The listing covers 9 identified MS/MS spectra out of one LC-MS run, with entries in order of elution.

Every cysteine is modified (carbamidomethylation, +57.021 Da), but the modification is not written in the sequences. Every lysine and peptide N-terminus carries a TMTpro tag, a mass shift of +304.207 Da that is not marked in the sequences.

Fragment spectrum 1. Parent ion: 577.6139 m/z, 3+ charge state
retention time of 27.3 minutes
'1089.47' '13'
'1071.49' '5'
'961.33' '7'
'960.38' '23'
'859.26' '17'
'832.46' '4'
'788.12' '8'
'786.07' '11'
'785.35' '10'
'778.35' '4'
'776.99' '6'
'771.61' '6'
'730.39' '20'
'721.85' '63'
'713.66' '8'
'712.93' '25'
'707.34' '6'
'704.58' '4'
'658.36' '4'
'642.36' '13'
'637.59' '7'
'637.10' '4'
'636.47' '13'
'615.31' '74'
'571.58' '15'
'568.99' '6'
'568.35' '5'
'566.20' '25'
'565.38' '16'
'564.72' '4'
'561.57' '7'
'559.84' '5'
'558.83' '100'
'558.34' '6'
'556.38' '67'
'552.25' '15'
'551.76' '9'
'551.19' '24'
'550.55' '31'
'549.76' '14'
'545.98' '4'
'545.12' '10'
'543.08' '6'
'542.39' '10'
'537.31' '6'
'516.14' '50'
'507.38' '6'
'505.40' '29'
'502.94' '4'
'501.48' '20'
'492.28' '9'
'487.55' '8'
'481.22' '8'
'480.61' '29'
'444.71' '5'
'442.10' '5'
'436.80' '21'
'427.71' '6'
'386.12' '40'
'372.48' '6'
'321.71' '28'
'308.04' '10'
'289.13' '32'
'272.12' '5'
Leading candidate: SIHETEDPNDNR
Certainty: 0.99
Other contenders: none
Annotated peaks:
289.13  y2
615.31  y5
730.39  y6
859.26  y7
960.38  y8
480.61  y8++
1089.47  y9
545.12  y9++
505.40  b2
642.36  b3
321.71  b3++
386.12  b4++
436.80  b5++
501.48  b6++
558.83  b7++
721.85  b10++
272.12  y2-NH3
492.28  b6-H2O++
549.76  b7-H2O++
712.93  b10-H2O++
571.58  p-H2O+++
961.33  y8 M+1

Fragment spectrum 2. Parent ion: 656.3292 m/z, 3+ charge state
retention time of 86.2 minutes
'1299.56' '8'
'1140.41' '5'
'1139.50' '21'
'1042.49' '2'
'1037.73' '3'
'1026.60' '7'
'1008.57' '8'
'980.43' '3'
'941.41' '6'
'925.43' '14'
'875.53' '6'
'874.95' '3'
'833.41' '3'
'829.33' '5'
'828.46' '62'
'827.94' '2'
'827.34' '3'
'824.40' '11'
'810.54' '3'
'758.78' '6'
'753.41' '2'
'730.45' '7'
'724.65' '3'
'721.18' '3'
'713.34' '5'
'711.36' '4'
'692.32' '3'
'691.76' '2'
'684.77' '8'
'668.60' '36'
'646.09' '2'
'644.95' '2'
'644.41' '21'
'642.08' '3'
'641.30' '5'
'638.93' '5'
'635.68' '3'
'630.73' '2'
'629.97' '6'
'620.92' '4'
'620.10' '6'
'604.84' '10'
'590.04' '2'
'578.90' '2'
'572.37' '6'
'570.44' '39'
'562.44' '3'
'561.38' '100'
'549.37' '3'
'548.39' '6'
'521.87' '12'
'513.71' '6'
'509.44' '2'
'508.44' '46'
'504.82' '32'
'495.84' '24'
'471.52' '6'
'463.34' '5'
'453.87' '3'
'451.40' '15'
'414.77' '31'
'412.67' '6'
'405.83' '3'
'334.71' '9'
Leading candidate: N(+0.98)CMLTTLCCGK
Certainty: 0.95
Other contenders: none
Annotated peaks:
451.40  y1
508.44  y2
668.60  y3
334.71  y3++
828.46  y4
414.77  y4++
941.41  y5
471.52  y5++
1042.49  y6
521.87  y6++
572.37  y7++
711.36  b3
824.40  b4
925.43  b5
1026.60  b6
1139.50  b7
570.44  b7++
1299.56  b8
730.45  b9++
504.82  b6-H2O++
561.38  b7-H2O++
509.44  y2 M+1
829.33  y4 M+1
1140.41  b7 M+1

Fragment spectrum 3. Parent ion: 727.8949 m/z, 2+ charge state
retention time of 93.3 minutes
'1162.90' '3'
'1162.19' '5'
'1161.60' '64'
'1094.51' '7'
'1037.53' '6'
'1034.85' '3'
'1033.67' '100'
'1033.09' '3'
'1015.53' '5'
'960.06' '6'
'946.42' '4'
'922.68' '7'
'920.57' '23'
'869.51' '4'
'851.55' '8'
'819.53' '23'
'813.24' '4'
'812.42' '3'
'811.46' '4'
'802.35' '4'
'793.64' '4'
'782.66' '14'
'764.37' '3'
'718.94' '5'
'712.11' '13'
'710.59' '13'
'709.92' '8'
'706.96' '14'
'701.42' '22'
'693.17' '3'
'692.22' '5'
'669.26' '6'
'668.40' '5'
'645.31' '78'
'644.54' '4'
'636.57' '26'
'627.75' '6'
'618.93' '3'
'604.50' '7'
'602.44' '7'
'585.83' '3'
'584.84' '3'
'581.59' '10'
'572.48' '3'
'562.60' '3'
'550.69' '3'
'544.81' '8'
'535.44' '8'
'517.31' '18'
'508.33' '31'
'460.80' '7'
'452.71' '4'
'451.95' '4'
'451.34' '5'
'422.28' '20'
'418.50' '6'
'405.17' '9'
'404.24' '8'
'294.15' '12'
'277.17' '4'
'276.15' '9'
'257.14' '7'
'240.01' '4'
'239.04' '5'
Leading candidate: LGESQTLQQF
Certainty: 0.99
Other contenders: none
Annotated peaks:
294.15  y2
422.28  y3
535.44  y4
636.57  y5
764.37  y6
851.55  y7
1037.53  y9
418.50  b1
604.50  b3
819.53  b5
920.57  b6
1033.67  b7
1161.60  b8
276.15  y2-H2O
404.24  y3-H2O
405.17  y3-NH3
517.31  y4-H2O
1015.53  b7-H2O
1034.85  b7 M+1

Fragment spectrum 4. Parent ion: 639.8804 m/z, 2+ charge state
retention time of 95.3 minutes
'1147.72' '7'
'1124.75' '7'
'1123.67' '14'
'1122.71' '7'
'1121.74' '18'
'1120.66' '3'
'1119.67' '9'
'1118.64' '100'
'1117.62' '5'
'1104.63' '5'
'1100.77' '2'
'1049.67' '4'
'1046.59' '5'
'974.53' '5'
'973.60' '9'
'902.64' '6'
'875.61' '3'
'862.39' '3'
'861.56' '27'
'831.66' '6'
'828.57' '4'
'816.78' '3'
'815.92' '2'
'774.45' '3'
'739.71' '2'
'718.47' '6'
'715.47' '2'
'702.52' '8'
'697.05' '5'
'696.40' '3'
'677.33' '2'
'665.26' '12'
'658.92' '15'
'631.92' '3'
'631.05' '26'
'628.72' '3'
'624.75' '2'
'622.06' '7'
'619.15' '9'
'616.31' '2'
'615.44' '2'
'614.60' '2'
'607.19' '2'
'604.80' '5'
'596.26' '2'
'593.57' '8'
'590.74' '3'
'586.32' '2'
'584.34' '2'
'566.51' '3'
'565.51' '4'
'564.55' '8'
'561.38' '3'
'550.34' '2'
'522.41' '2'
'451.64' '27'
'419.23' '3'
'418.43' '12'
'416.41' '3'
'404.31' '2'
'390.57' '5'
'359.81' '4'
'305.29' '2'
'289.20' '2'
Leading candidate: LSNVLAAMR
Certainty: 0.99
Other contenders: none
Annotated peaks:
561.38  y5
774.45  y7
861.56  y8
418.43  b1
619.15  b3
718.47  b4
831.66  b5
902.64  b6
973.60  b7
1104.63  b8
289.20  y2-NH3
631.05  p-H2O++
419.23  b1 M+1
862.39  y8 M+1
974.53  b7 M+1

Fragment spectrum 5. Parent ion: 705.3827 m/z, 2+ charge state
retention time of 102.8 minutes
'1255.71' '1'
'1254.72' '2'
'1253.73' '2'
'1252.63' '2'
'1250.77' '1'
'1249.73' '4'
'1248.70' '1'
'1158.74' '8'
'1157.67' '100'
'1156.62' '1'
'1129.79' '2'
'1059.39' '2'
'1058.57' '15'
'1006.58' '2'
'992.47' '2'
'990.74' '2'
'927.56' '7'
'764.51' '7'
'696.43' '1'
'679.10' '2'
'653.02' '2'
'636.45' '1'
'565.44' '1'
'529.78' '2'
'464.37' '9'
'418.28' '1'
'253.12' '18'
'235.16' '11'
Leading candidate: IFAQYMVPH
Certainty: 0.99
Other contenders: none
Annotated peaks:
253.12  y2
418.28  b1
565.44  b2
636.45  b3
764.51  b4
927.56  b5
1058.57  b6
1157.67  b7
1254.72  b8
235.16  y2-H2O
1129.79  a7
1059.39  b6 M+1
1158.74  b7 M+1
1255.71  b8 M+1

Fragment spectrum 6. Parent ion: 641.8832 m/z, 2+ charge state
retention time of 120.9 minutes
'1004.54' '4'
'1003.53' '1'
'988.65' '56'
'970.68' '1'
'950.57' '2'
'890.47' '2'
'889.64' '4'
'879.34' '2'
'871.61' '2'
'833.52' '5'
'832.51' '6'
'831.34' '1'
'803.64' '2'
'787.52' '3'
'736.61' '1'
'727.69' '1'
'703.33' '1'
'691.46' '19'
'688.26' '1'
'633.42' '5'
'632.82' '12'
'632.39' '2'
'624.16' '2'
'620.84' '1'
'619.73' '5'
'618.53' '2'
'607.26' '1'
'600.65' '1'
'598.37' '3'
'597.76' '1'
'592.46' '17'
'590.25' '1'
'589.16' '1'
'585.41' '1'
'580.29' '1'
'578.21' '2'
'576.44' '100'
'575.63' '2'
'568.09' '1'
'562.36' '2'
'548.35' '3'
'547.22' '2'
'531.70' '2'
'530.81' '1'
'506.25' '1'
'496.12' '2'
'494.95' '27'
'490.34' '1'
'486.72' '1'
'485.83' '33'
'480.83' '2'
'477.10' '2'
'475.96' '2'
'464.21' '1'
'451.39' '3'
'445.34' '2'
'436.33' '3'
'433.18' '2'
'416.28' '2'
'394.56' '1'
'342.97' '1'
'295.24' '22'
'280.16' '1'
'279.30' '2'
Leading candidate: VSSLPTVYL
Certainty: 0.99
Other contenders: none
Annotated peaks:
295.24  y2
592.46  y5
578.21  b3
691.46  b4
889.64  b6
988.65  b7
632.82  p-H2O++
890.47  b6 M+1

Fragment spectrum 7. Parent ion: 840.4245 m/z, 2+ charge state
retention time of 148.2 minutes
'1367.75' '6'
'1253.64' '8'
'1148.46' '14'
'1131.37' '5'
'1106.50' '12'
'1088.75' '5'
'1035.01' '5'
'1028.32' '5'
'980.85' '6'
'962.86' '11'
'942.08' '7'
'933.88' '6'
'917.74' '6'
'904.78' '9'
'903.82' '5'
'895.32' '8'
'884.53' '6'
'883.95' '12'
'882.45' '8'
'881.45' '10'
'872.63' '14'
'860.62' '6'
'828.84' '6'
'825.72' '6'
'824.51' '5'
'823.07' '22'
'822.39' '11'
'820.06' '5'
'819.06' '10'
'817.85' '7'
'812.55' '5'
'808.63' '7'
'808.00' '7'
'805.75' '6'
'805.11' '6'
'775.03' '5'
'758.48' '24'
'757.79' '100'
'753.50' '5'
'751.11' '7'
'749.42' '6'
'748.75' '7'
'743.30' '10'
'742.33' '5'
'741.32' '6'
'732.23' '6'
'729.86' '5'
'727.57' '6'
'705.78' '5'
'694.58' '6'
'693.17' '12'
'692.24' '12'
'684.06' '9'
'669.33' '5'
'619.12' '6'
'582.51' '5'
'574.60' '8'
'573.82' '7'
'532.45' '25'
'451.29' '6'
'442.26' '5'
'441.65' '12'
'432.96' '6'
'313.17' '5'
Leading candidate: QVPNESFFNFF
Certainty: 0.99
Other contenders: none
Annotated peaks:
313.17  y2
1148.46  y9
532.45  b2
743.30  b4
872.63  b5
1106.50  b7
1253.64  b8
1367.75  b9

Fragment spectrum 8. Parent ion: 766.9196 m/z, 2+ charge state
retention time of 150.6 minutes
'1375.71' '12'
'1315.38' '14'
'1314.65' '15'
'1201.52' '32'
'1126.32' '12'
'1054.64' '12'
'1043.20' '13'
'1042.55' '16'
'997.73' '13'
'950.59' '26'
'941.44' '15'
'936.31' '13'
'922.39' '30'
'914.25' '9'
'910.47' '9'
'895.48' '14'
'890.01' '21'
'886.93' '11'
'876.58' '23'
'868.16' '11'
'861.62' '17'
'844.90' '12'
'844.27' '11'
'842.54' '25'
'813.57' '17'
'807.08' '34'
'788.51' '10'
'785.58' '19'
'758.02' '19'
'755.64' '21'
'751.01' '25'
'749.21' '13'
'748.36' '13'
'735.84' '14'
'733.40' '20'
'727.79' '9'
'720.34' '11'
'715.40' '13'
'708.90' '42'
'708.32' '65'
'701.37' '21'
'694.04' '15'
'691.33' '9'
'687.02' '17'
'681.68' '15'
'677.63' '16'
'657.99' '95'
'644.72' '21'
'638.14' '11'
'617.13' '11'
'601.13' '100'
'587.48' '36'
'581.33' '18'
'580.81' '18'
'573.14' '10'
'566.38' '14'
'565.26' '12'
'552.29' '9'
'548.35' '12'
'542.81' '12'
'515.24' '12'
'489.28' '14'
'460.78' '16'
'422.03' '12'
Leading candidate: SVFFGPDFITV
Certainty: 0.90
Other contenders: none
Annotated peaks:
691.33  y6
748.36  y7
895.48  y8
1042.55  y9
785.58  b4
842.54  b5
1054.64  b7
1201.52  b8
1314.65  b9
758.02  p-H2O++

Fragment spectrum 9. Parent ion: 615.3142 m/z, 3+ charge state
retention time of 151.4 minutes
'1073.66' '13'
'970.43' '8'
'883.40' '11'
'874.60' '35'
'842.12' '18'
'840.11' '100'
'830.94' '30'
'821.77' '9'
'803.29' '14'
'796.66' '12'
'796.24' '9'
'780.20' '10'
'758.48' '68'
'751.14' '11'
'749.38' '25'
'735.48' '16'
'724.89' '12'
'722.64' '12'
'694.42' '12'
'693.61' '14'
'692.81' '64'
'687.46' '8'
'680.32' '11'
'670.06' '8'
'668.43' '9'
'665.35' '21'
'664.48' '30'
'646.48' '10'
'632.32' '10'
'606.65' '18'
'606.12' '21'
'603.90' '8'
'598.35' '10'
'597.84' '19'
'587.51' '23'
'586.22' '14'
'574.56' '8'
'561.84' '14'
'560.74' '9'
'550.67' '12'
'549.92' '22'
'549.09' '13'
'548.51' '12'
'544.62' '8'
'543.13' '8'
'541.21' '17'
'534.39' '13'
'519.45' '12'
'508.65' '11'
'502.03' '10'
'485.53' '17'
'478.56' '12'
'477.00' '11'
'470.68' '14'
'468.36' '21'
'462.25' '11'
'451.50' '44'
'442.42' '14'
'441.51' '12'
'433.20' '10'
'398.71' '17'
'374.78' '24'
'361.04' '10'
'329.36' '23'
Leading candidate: SIYQSSPLFGMYF
Certainty: 0.90
Other contenders: none
Annotated peaks:
329.36  y2
664.48  y5
874.60  y7
668.43  b3
796.66  b4
534.39  b7++
692.81  b10++
758.48  b11++
840.11  b12++
830.94  b12-H2O++

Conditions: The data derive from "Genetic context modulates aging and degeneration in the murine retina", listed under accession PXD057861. This sample is of Mus musculus origin. Proteomics part of a multi-omics study of retinal aging across nine genetically diverse mouse strains (C57BL/6J, 129S1/SvImJ, NZO/HlLtJ, WSB/EiJ, CAST/EiJ, PWK/PhJ, NOD/ShiLtJ, A/J, BALB/cJ) at 4, 12 and 18+ months in both sexes. Retinal samples were randomized into TMTpro 16-plex multiplexes with a pooled carrier channel, so each run mixes strains and ages. Half retinas extracted in methanol:acetonitrile:water, protein pellets resolubilized, reduced, alkylated, trypsin digested, C18 cleaned, TMTpro 16-plex labelled with pooled carrier; nanoLC 180 min on Orbitrap Eclipse with FAIMS, SPS MS3 real-time search, positive mode. Sample conditions: material: retina; mixed conditions: nine mouse strains at 4, 12 and 18 months, both sexes, plus pooled carrier channel. Enzyme used for proteolysis: trypsin. Spectra were acquired by CID fragmentation; the instrument was Orbitrap Eclipse. Low-resolution MS/MS; allow 0.5 m/z on fragment masses.